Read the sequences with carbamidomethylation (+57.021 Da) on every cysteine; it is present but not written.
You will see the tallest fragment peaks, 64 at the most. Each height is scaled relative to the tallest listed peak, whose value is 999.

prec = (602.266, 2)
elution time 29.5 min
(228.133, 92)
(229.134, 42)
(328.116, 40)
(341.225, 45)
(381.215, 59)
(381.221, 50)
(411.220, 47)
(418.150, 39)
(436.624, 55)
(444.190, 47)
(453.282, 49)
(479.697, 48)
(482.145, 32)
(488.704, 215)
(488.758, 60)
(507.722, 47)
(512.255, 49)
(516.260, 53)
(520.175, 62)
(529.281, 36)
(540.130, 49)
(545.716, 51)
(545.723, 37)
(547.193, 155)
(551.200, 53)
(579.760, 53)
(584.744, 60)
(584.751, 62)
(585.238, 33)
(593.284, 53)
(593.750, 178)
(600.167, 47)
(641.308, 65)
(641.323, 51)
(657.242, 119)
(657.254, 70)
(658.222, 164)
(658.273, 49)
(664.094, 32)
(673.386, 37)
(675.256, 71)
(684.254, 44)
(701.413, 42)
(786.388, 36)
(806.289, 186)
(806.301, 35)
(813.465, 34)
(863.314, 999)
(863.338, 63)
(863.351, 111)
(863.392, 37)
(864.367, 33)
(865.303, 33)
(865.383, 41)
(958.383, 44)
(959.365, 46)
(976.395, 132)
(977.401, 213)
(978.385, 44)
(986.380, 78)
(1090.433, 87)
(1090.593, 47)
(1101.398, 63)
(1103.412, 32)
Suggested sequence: LNLGMQEY[Phospho]R
Confidence: almost certain
Modified residues: phosphorylation on Y8; Chemical formula: C48H79N14O18PS; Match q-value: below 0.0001; Protein match: Lysine-specific demethylase 9 (RSBN1, Q5VWQ0)
Assigned peaks: 418.15 -> y2 | 547.19 -> y3 | 675.26 -> y4 | 806.29 -> y5 | 863.31 -> y6 | 976.40 -> y7 | 488.70 -> y7++ | 1090.43 -> y8 | 545.72 -> y8++ | 228.13 -> b2 | 341.23 -> b3 | 529.28 -> b5 | 786.39 -> b7 | 657.24 -> y4-H2O | 658.22 -> y4-NH3 | 958.38 -> y7-H2O | 959.37 -> y7-NH3 | 479.70 -> y7-H2O++ | 381.22 -> b4-NH3 | 512.26 -> b5-NH3 | 593.75 -> precursor-NH3++

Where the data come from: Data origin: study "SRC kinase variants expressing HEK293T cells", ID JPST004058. The analysed material came from Homo sapiens. Lysate digested with EasyPep Mini kit; phosphopeptides enriched with High-Select TiO2 kit; LC-MS/MS. Conditions of this sample: strain: HEK293T; material: cell lysate; extract: TiO2 phosphopeptide enrichment. The protease used was trypsin.